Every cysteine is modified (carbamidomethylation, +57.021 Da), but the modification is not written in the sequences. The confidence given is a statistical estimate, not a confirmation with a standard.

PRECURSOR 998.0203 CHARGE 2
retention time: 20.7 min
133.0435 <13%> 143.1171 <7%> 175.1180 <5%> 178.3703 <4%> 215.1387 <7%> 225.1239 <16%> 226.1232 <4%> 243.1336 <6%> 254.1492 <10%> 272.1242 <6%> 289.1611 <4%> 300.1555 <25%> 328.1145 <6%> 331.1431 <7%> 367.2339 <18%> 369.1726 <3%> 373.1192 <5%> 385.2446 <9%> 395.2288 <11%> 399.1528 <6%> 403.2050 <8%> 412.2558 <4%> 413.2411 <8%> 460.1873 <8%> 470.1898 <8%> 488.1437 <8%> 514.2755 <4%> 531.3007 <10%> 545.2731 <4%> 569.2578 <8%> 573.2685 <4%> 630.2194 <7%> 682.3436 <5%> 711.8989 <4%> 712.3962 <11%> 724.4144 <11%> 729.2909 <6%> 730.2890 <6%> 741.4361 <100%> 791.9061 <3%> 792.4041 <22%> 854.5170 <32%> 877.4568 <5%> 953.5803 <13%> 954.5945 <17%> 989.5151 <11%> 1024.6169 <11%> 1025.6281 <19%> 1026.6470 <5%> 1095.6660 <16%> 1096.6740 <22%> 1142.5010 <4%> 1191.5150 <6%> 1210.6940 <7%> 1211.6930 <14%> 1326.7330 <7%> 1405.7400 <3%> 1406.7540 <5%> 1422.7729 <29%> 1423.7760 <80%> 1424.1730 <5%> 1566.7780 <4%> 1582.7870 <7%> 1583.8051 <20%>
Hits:
1. ELGICPDDAAVIPIKNNR, 99%
Modified residues: only the fixed ones | Chemical formula: C85H143N25O28S | Theoretical neutral mass: 1994.0255 Da | Mass error: +0.3 ppm | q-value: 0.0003 | Source protein: Prolactin-inducible protein (PIP, P12273) | Location: 119-136 | Species: Homo sapiens | Residues whose order the peaks leave open: E1-L2, P6-D7, P13-I14
Peak identities:
| m/z | ion |
|---|---|
| 741.4361 | y(6)+ |
| 854.5170 | y(7)+ |
| 1422.7729 | y(13)+ |
| 300.1555 | b(3)+ |
| 225.1239 | b(2)-H2O+ |
| 1095.6660 | y(10)+ |
| 953.5803 | y(8)+ |
| 133.0435 | immonium C(cam) |
| 1024.6169 | y(9)+ |
| 989.5151 | prec-NH3++ |
| 395.2288 | b(4)-H2O+ |
| 724.4144 | y(6)-NH3+ |
| 531.3007 | y(4)+ |
| 385.2446 | a(4)+ |
| 413.2411 | b(4)+ |
| 488.1437 | internal CPDD |
| 470.1898 | internal PDDAA |
| 569.2578 | internal PDDAAV |
| 403.2050 | y(3)+ |
| 1210.6940 | y(11)+ |
| 331.1431 | internal GIC |
| 1582.7870 | y(14)+ |
| 215.1387 | a(2)+ |
| 328.1145 | internal PDD |
| 243.1336 | b(2)+ |
| 399.1528 | internal PDDA |
| 1406.7540 | y(13)-NH3+ iso1 |
| 373.1192 | internal CPD |
| 175.1180 | y(1)+ |
| 711.8989 | y(13)++ |
| 514.2755 | y(4)-NH3+ |
| 573.2685 | b(5)+ |
| 545.2731 | a(5)+ |
| 289.1611 | y(2)+ |
| 1405.7400 | y(13)-NH3+ |
| 791.9061 | y(14)++ |

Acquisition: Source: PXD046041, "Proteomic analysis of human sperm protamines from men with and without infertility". Sample from Homo sapiens. Hypotonic sperm lysis, reduction/alkylation, HCl acid extraction and TCA precipitation of protamines; SDS-PAGE protamine 1/2 bands digested with trypsin, chymotrypsin or elastase; nanoLC C18 30 min gradient, Orbitrap Fusion Lumos data-dependent MS/MS. Experimental condition: material: sperm; extract: acid-extracted protamines, gel bands of protamine 1 and 2. The sample was digested using trypsin. Mass spectrometer used: Orbitrap Fusion Lumos.